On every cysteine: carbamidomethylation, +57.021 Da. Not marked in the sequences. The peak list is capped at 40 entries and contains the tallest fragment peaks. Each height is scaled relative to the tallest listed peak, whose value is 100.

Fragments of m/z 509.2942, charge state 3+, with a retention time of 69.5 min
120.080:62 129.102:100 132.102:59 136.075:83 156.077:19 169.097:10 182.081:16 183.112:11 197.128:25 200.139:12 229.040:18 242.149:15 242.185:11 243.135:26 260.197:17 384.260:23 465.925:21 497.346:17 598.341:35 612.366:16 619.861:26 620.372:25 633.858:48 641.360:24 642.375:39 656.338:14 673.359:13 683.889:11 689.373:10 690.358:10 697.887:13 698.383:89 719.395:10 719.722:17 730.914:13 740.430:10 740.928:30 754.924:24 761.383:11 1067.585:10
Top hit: KAALLDQIREGAQL, probability 99%
Elemental formula: C66H116N20O21; Theoretical neutral mass: 1524.8624 Da; Precursor error: -1.1 ppm; Bond coverage: 9 of 13; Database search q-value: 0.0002; Protein's organism: Homo sapiens; Stretches of unproven order: K1-A2, A3-L4, R9-G11
Assigned peaks: y1 (132.102), b2-NH3 (183.112), b2 (200.139), y2-H2O (242.149), y2-NH3 (243.135), b4 (384.260), b5 (497.346), b11²⁺ (598.341), b6 (612.366), b12²⁺ (633.858), y6-NH3 (656.338), y6 (673.359), b13-NH3²⁺ (689.373), b13²⁺ (697.887), b7 (740.430)

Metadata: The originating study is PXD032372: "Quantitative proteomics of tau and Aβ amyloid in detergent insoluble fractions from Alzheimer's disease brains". The material is from Homo sapiens. The sample: material: frontal cortex; clinical group: Alzheimer's disease. Cleaved with Lys-N. MS2 spectra: HCD, acquired on Orbitrap Eclipse.